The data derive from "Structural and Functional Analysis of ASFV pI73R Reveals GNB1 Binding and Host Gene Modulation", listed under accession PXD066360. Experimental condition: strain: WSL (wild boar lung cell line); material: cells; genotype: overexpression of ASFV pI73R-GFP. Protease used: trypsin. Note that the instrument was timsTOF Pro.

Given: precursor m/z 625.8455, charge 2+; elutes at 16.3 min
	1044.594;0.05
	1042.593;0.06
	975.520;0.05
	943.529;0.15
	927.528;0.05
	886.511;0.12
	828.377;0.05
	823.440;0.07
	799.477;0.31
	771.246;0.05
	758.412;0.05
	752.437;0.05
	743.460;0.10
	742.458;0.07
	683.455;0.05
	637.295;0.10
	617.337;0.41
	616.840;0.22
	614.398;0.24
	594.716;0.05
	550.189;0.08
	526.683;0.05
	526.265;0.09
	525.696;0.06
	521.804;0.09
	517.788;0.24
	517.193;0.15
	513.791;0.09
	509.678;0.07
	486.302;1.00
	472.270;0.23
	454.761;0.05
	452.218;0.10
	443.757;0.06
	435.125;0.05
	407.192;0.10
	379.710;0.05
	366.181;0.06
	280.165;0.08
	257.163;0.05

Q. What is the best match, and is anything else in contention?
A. (pyro)-QPVGSGQKPLTR
Confidence in the match: firm
Not ruled out: n/a

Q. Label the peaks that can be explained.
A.
- 486.302: y4
- 614.398: y5
- 742.458: y6
- 799.477: y7
- 886.511: y8
- 443.757: y8++
- 943.529: y9
- 472.270: y9++
- 1042.593: y10
- 521.804: y10++
- 452.218: b5
- 637.295: b7
- 975.520: b10
- 280.165: a3
- 616.840: p-H2O++
- 617.337: p-NH3++
- 526.265: int(PVGSGQ)